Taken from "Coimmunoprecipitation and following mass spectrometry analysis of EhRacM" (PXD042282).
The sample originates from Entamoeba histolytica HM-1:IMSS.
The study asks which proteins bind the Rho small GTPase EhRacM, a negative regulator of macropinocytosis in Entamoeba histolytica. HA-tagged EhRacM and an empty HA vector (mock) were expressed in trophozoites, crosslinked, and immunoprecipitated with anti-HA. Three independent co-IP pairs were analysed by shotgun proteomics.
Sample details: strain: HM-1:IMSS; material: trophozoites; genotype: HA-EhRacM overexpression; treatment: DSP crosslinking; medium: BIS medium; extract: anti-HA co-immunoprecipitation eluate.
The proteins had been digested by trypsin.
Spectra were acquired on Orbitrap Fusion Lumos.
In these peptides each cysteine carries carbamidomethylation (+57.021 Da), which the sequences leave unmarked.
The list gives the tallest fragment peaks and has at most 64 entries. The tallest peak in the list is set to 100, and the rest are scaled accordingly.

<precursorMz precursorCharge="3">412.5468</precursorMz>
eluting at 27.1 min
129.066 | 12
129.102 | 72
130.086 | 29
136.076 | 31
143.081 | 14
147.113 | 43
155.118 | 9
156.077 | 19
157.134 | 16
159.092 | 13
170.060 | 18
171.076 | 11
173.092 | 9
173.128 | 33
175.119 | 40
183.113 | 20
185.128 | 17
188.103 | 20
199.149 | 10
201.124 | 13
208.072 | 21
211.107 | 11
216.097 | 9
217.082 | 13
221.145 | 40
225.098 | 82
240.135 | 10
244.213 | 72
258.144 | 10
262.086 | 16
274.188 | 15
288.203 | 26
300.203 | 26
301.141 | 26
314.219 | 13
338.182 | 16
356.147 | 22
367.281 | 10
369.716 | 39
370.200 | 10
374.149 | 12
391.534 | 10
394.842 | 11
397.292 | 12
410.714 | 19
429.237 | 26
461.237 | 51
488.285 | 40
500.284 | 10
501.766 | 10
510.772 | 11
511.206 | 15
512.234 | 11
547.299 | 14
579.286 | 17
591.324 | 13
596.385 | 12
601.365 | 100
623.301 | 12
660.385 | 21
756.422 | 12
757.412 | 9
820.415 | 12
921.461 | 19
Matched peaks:
147.11 → y1
547.30 → y4
660.39 → y5
820.42 → y6
410.71 → y6++
921.46 → y7
461.24 → y7++
510.77 → y8++
216.10 → b2
129.10 → y1-H2O
130.09 → y1-NH3
596.39 → y5-CH4SO
756.42 → y6-CH4SO
429.24 → y7-CH4SO++
501.77 → y8-H2O++
188.10 → a2
ID: NTVTCIRPM[Oxidation]K (99%)
Modifications: oxidation on M9
Elemental formula: C50H90N16O16S2
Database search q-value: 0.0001